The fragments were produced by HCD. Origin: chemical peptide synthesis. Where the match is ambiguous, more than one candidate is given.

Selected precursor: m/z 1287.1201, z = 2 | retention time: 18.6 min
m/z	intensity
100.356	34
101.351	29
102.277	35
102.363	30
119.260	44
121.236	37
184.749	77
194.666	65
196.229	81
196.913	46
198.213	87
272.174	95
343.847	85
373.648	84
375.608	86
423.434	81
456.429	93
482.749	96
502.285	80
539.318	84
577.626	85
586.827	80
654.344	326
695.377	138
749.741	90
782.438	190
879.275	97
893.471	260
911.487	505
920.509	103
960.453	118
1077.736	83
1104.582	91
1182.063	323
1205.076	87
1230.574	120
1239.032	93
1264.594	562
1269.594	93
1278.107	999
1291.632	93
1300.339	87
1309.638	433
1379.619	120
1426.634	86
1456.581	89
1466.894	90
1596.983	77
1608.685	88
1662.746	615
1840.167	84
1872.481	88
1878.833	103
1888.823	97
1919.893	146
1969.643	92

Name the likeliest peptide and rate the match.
{"LPAKEDKEPGEDC[Carbamidomethyl]PSPQPAPASPR": "99%"}

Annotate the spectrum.
mz,ion
272.174,y2+
539.318,b5+
654.344,b6+
695.377,y7+
782.438,b7+
893.471,b8-H2O+
911.487,b8+
920.509,y9+
960.453,y18++
1104.582,y11+
1182.063,y22++
1230.574,y23++
1264.594,y12+
1278.107,p-H2O++
1291.632,b12-H2O+
1309.638,b12+
1379.619,y13+
1662.746,y16+
1878.833,b17+
1919.893,y18+

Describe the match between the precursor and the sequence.
Theoretical m/z = 1287.1187, thus error = +1.1 ppm.

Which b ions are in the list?
b5, b6, b7, b8, b12 and b17.